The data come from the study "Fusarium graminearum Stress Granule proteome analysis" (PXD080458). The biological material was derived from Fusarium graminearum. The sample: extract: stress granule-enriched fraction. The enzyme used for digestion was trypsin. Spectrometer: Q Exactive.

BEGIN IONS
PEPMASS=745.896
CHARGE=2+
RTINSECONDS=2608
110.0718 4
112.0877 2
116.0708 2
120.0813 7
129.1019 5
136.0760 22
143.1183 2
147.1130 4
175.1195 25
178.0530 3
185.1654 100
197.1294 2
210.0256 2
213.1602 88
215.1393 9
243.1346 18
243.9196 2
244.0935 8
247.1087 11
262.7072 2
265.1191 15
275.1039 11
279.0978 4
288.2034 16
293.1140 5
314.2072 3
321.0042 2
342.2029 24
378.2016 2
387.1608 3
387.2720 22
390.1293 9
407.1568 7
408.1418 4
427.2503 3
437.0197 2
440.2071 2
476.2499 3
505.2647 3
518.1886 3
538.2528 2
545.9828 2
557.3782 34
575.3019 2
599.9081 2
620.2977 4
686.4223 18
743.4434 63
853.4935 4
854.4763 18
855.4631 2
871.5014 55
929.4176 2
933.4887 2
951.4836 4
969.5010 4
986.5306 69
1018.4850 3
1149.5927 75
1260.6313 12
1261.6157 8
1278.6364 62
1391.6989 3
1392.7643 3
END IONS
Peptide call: VLEYDQGEGIVLR
Confidence in the match: near certain
PTMs: none
Chemical formula: C66H107N17O22
Calculated mass: 1489.7777 Da
Bond coverage: 10 of 12
Source protein: Uncharacterized protein (FUG_LOCUS356196, A0A4U9FCJ0)
Location: 330-342
Protein's organism: Gibberella zeae
Observed mass: 1489.777 Da
Stretches of unproven order: V1-L2, G9-I10
Explained peaks: y1 (175.12) | y2 (288.20) | y3 (387.27) | y5 (557.38) | y6 (686.42) | y7 (743.44) | y8 (871.50) | y9 (986.53) | y10 (1149.59) | y10++ (575.30) | y11 (1278.64) | b2 (213.16) | b3 (342.20) | b4 (505.26) | b5 (620.30) | y8-H2O (853.49) | y8-NH3 (854.48) | y8-H2O++ (427.25) | y9-NH3 (969.50) | y11-H2O (1260.63) | y11-NH3 (1261.62) | a2 (185.17) | a3 (314.21) | int(LE-CO) (215.14) | int(LE) (243.13) | int(DQ) (244.09) | int(EY-CO) (265.12) | int(EY-H2O) (275.10) | int(YD) (279.10) | int(EY) (293.11) | int(EYD-H2O) (390.13) | int(YDQ) (407.16) | int(EYD) (408.14) | Imm-R-NH3 (112.09) | Imm-Y (136.08)